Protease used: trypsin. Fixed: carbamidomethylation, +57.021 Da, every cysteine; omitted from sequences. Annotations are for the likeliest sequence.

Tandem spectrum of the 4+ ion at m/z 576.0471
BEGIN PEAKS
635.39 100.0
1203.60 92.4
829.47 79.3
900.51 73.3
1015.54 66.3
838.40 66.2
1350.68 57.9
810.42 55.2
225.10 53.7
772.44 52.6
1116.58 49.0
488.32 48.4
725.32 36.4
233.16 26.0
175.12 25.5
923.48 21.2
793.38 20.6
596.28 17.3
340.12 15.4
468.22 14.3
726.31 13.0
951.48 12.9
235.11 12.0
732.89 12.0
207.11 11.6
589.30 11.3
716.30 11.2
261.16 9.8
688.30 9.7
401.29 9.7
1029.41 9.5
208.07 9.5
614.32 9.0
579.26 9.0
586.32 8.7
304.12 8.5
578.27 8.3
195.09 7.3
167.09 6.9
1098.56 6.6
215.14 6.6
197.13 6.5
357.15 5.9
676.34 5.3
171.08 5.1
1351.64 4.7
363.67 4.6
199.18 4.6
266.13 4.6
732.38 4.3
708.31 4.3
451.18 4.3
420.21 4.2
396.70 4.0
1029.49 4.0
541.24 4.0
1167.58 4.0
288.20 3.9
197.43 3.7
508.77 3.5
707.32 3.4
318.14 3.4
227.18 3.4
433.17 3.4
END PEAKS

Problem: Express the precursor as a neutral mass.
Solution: Result 2300.159 Da; calc: (m/z − 1.00728) × 4.

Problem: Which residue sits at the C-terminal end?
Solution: It is arginine (R).

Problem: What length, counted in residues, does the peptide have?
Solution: Number of residues: 20.

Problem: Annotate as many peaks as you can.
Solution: y1 = 175.12 | y2 = 288.20 | y3 = 401.29 | y4 = 488.32 | y5 = 635.39 | y6 = 772.44 | y7 = 829.47 | y8 = 900.51 | y9 = 1015.54 | y10 = 1116.58 | y11 = 1203.60 | y12 = 1350.68 | y13++ = 732.38 | b2 = 225.10 | b3 = 340.12 | b4 = 468.22 | b5 = 596.28 | b6 = 725.32 | b7 = 838.40 | b8 = 951.48 | b9 = 1098.56 | b5-H2O = 578.27 | b5-NH3 = 579.26 | b6-H2O = 707.32 | b6-NH3 = 708.31 | b10-H2O = 1167.58 | internal GH-CO = 167.09 | internal GH = 195.09 | internal IL-CO = 199.18 | internal FS-CO = 207.11 | internal IL = 227.18 | internal LF-CO = 233.16 | internal FS = 235.11 | internal LF = 261.16 | internal AGH = 266.13 | internal STD = 304.12 | internal FSTD = 451.18

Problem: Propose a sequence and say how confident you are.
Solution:
#1 SHDKQEILFSTDAGHFSLIR: almost certain

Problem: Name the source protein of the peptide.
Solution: CDP-diacylglycerol--serine O-phosphatidyltransferase (SMACR_03504, A0A8S8ZGI6), residues 31 to 50.

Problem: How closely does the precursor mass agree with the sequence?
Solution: By calculation the m/z is 576.0460, which means an error of +1.9 ppm.

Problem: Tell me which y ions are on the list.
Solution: y1, y2, y3, y4, y5, y6, y7, y8, y9, y10, y11, y12 and y13.

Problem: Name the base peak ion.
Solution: The ion observed at m/z 635.39 is y5. It represents the last 5 residues (FSLIR), charge 1+.